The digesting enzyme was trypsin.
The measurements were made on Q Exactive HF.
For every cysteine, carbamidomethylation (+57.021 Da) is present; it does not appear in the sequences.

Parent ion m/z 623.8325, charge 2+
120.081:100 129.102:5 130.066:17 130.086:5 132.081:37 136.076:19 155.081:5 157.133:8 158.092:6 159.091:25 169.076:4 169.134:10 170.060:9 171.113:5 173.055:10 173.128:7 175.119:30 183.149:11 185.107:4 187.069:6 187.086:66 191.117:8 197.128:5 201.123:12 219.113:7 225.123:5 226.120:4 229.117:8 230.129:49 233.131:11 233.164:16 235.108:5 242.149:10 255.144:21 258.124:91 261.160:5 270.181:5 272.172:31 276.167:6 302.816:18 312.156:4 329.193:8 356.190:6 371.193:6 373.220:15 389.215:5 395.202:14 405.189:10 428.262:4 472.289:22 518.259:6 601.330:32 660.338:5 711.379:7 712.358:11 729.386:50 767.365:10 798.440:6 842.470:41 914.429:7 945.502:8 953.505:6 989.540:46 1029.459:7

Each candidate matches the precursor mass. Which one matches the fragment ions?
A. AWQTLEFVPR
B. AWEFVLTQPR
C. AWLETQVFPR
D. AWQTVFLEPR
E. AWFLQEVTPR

It is E, AWFLQEVTPR. Counting the matched b and y ions gives 4 for A, 4 for B, 4 for C, 4 for D and 10 for E.

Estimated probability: 99%
Assignments:
120.08 imm. F
158.09 y1-NH3
159.09 imm. W
173.13 VT-CO internal
175.12 y1
201.12 VT internal
229.12 EV internal
230.13 a2
233.16 FL-CO internal
242.15 LQ internal
255.14 y2-NH3
258.12 b2
261.16 FL internal
272.17 y2
356.19 y3-NH3
371.19 LQE internal
373.22 y3
405.19 b3
472.29 y4
518.26 FLQE internal
601.33 y5
711.38 y6-H2O
712.36 y6-NH3
729.39 y6
842.47 y7
989.54 y8